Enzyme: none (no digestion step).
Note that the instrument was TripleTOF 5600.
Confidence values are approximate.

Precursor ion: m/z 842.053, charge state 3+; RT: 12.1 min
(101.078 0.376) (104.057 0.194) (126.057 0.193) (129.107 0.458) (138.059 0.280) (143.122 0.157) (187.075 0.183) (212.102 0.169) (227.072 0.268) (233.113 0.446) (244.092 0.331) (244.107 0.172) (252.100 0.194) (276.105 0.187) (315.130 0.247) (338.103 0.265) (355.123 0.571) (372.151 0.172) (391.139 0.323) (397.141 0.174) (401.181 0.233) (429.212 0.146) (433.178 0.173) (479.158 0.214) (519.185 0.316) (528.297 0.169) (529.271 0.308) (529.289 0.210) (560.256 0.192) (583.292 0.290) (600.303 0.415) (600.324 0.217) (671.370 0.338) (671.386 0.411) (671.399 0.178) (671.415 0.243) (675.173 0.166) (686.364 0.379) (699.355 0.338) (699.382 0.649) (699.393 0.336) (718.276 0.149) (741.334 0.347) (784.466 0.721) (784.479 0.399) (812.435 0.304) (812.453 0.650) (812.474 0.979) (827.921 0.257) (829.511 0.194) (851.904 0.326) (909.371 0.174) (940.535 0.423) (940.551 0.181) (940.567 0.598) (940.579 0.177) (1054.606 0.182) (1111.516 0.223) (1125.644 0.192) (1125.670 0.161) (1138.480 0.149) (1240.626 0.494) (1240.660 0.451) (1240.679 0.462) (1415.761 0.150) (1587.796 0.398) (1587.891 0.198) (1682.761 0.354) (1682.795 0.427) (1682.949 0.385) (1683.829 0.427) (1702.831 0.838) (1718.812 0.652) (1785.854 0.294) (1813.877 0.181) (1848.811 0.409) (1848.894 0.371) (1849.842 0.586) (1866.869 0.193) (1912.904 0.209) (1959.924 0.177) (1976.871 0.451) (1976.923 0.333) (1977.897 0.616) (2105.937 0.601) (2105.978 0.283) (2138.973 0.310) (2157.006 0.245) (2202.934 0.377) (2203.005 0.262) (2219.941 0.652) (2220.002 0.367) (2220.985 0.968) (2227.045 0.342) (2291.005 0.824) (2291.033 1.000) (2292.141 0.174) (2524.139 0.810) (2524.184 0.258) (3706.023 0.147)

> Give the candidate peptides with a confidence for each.
(ac)-SDRKAVIKNADMSEDM(ox)QQDAVD 95%

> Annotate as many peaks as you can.
227.072: b2-H2O
233.113: y2
315.130: int QDA
372.151: int QQD
401.181: b3
429.212: int KNAD
519.185: int DM(ox)QQ
529.271: b4
583.292: b5-NH3
600.303: b5
671.386: a6
686.364: b12²⁺
699.382: b6
784.466: a7
812.453: b7
851.904: b15²⁺
940.551: b8
1054.606: b9
1125.644: b10
1240.660: b11
1587.796: b14
1702.831: b15
1785.854: b16-CH4SO
1849.842: b16
1959.924: b17-H2O
1977.897: b17
2105.937: y19-H2O
2105.978: b18
2157.006: b19-CH4SO
2203.005: b19-H2O
2220.985: b19
2524.139: prec